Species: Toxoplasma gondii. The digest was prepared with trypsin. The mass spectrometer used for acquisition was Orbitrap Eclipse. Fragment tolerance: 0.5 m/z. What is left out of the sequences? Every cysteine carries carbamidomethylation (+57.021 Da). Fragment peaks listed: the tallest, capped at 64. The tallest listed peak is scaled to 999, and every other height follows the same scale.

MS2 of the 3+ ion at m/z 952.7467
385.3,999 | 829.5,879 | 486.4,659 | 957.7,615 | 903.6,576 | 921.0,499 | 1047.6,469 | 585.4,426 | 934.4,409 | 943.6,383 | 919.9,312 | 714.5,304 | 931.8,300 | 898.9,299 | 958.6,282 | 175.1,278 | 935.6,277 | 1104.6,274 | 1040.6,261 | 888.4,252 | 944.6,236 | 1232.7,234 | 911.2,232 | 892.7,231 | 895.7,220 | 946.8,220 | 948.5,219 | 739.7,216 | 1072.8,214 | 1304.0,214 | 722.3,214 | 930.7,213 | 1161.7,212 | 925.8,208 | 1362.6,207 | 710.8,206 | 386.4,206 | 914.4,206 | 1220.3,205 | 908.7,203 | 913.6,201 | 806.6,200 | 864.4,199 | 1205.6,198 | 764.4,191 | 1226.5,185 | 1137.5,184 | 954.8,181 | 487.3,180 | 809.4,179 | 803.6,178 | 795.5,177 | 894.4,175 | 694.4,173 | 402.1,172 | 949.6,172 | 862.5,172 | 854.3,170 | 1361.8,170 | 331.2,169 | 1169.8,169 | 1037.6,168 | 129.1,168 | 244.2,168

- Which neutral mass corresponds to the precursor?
  Result 2855.218 Da; calc: (m/z − 1.00728) × 3.

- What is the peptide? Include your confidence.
  VSGPPDEHEVNAEDM[Oxidation]EM[Oxidation]QDEVTPLR
Confidence: firm

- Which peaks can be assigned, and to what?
  175.1 [y1] | 244.2 [b3] | 385.3 [y3] | 386.4 [y3 M+1] | 486.4 [y4] | 487.3 [y4 M+1] | 585.4 [y5] | 714.5 [y6] | 803.6 [b15-18(2+)] | 829.5 [y7] | 919.9 [y24(3+)] | 948.5 [b9] | 957.7 [y8] | 958.6 [y8 M+1] | 1047.6 [b10] | 1104.6 [y9] | 1161.7 [b11] | 1232.7 [b12] | 1361.8 [b13]

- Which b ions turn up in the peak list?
  b3, b9, b10, b11, b12 and b13.

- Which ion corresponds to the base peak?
  The peak at m/z 385.3 belongs to y3, i.e. the last 3 residues (PLR), charge 1+.

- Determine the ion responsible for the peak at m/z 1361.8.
  The signal at m/z 1361.8 corresponds to b13, namely the first 13 residues (VSGPPDEHEVNAE), charge 1+.